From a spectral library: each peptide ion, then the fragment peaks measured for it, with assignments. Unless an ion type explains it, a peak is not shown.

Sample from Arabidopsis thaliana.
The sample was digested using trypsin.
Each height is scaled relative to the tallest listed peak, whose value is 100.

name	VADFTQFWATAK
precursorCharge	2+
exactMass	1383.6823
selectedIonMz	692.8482
| mz | relative abundance | Ion |
| :--- | :--- | :--- |
| 1285.618 | 43.1 | y11 |
| 1267.609 | 4.9 | y11-H2O |
| 1214.578 | 86.6 | y10 |
| 1196.565 | 12.0 | y10-H2O |
| 1099.554 | 37.2 | y9 |
| 952.485 | 100.0 | y8 |
| 934.470 | 7.6 | y8-H2O |
| 851.438 | 51.8 | y7 |
| 834.417 | 21.1 | y7-NH3 |
| 723.380 | 63.9 | y6 |
| 576.313 | 43.4 | y5 |
| 541.274 | 5.0 | y9-H2O++ |
| 462.210 | 5.5 | int(QFW) |
| 390.234 | 33.6 | y4 |
| 377.180 | 9.1 | int(FTQ) |
| 372.224 | 7.1 | y4-H2O |
| 364.151 | 6.7 | int(DFT) |
| 359.171 | 7.5 | int(WAT) |
| 346.139 | 8.5 | int(DFT-H2O) |
| 319.199 | 29.4 | y3 |
| 286.139 | 65.8 | b3 |
| 263.102 | 7.2 | int(DF) |
| 249.122 | 6.9 | int(FT) |
| 235.107 | 28.7 | int(DF-CO) |
| 230.112 | 11.2 | int(TQ) |
| 218.149 | 8.8 | y2 |
| 171.112 | 32.3 | b2 |
| 159.091 | 5.9 | immonium W |
| 147.112 | 10.6 | y1 |
| 143.117 | 31.3 | a2 |
//
Match confidence: 0.99

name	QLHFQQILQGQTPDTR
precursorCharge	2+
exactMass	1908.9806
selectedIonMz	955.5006
| mz | relative abundance | Ion |
| :--- | :--- | :--- |
| 1616.813 | 11.7 | b14-H2O |
| 1531.781 | 51.3 | y13 |
| 1384.716 | 39.3 | y12 |
| 1367.690 | 8.3 | y12-NH3 |
| 1256.650 | 27.4 | y11 |
| 1128.598 | 23.0 | y10 |
| 1015.514 | 38.1 | y9 |
| 946.987 | 100.0 | precursor-NH3++ |
| 902.429 | 20.6 | y8 |
| 895.480 | 11.1 | b7 |
| 878.446 | 11.4 | b7-NH3 |
| 834.923 | 40.1 | y14++ |
| 826.412 | 7.0 | y14-NH3++ |
| 782.391 | 11.5 | b6 |
| 774.371 | 27.6 | y7 |
| 654.331 | 10.8 | b5 |
| 637.307 | 11.8 | b5-NH3 |
| 589.291 | 10.0 | y5 |
| 526.273 | 6.5 | b4 |
| 488.245 | 16.3 | y4 |
| 379.207 | 20.8 | b3 |
| 362.180 | 15.7 | b3-NH3 |
| 361.197 | 7.4 | b3-H2O |
| 285.133 | 9.0 | int(HF) |
| 276.165 | 53.0 | y2 |
| 175.119 | 7.7 | y1 |
//
Match confidence: 0.99

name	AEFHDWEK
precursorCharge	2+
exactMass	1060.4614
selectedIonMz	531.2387
| mz | relative abundance | Ion |
| :--- | :--- | :--- |
| 861.390 | 100.0 | y6 |
| 786.316 | 32.1 | b6 |
| 714.319 | 79.9 | y5 |
| 600.242 | 32.8 | b5 |
| 577.265 | 55.8 | y4 |
| 486.713 | 42.2 | y7-H2O++ |
| 462.239 | 53.2 | y3 |
| 431.200 | 54.8 | y6++ |
| 400.160 | 35.2 | int(FHD) |
| 357.666 | 26.8 | y5++ |
| 285.133 | 28.1 | int(FH) |
| 201.087 | 57.6 | b2 |
| 173.092 | 63.0 | a2 |
| 147.113 | 62.7 | y1 |
//
Match confidence: 0.99

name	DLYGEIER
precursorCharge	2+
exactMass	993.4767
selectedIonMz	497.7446
| mz | relative abundance | Ion |
| :--- | :--- | :--- |
| 766.371 | 100.0 | y6 |
| 748.365 | 3.6 | y6-H2O |
| 603.310 | 82.2 | y5 |
| 546.288 | 8.4 | y4 |
| 417.245 | 16.6 | y3 |
| 383.691 | 6.2 | y6++ |
| 350.135 | 3.7 | int(YGE) |
| 304.162 | 4.0 | y2 |
| 229.119 | 11.5 | b2 |
| 201.124 | 71.3 | a2 |
| 175.119 | 16.0 | y1 |
//
Match confidence: 0.99

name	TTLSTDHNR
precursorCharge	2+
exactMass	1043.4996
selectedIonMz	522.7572
| mz | relative abundance | Ion |
| :--- | :--- | :--- |
| 943.464 | 3.3 | y8 |
| 842.410 | 78.9 | y7 |
| 824.397 | 5.1 | y7-H2O |
| 729.326 | 100.0 | y6 |
| 712.303 | 4.3 | y6-NH3 |
| 711.313 | 8.8 | y6-H2O |
| 642.294 | 28.6 | y5 |
| 541.248 | 15.1 | y4 |
| 472.228 | 4.5 | y8++ |
| 463.228 | 2.4 | y8-H2O++ |
| 426.221 | 45.0 | y3 |
| 421.708 | 14.2 | y7++ |
| 409.195 | 2.4 | y3-NH3 |
| 365.167 | 11.3 | y6++ |
| 298.175 | 11.8 | b3-H2O |
| 289.160 | 6.9 | y2 |
| 272.134 | 1.9 | y2-NH3 |
| 215.138 | 1.5 | int(TL) |
| 203.101 | 23.4 | b2 |
| 187.144 | 10.7 | int(TL-CO) |
| 185.092 | 19.8 | b2-H2O |
| 175.108 | 24.3 | a2 |
//
Match confidence: 0.99

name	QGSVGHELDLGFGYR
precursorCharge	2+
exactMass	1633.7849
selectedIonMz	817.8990
| mz | relative abundance | Ion |
| :--- | :--- | :--- |
| 1362.668 | 1.7 | y12 |
| 1263.609 | 15.4 | y11 |
| 1206.601 | 8.8 | y10 |
| 1069.528 | 20.4 | y9 |
| 940.487 | 11.8 | y8 |
| 906.396 | 7.8 | b9-NH3 |
| 827.404 | 9.9 | y7 |
| 809.387 | 100.0 | precursor-NH3++ |
| 791.372 | 3.4 | b8-NH3 |
| 753.868 | 4.9 | y14++ |
| 725.355 | 1.9 | y13++ |
| 712.376 | 17.9 | y6 |
| 681.846 | 1.9 | y12++ |
| 678.286 | 6.3 | b7-NH3 |
| 632.305 | 7.2 | y11++ |
| 603.799 | 5.6 | y10++ |
| 599.295 | 6.1 | y5 |
| 566.266 | 2.6 | b6 |
| 549.242 | 6.3 | b6-NH3 |
| 395.204 | 2.2 | y3 |
| 354.178 | 1.8 | b4-H2O |
| 338.179 | 1.7 | y2 |
| 321.159 | 1.5 | y2-NH3 |
| 273.118 | 2.2 | b3 |
| 255.108 | 2.2 | b3-H2O |
| 195.088 | 1.6 | int(GH) |
| 186.087 | 2.0 | b2 |
| 175.119 | 4.1 | y1 |
| 168.077 | 1.6 | b2-H2O |
//
Match confidence: 0.99